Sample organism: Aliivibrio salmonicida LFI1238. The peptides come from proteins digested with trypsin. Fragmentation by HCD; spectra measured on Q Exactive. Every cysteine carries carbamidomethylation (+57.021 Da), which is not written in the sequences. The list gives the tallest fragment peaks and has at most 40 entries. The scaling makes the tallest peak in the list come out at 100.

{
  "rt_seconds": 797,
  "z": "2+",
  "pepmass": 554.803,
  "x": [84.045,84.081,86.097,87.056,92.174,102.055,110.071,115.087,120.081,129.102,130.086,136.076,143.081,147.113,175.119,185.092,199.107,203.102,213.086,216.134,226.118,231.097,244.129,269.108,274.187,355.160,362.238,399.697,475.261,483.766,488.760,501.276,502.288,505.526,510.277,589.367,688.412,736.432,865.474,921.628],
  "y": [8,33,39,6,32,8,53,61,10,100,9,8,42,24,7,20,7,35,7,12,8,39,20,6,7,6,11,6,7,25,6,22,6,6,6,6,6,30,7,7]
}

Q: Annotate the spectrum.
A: y1 +K = 147.11, y3 +SK = 362.24, y5 +IN = 589.37, y6 +F = 736.43, y7 +E = 865.47, y8 2+ +T = 483.77, b2 +AA = 143.08, b3 +T = 244.13, y1-H2O = 129.10, y1-NH3 = 130.09, y9-H2O 2+ = 510.28, b3-H2O = 226.12, b4-H2O = 355.16, a2 = 115.09, a3 = 216.13, TE-CO internal = 203.10, TE-H2O internal = 213.09, TE internal = 231.10, E-H2O immonium = 84.05, K-NH3 immonium = 84.08, L/I immonium = 86.10, N immonium = 87.06, E immonium = 102.06, F immonium = 120.08

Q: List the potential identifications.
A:
1. AATEFINSKK (almost certain, 99%)

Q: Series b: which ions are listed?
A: b2 and b3.

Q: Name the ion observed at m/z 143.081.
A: The peak at m/z 143.081 is b2: the first 2 residues (AA), charge 1+.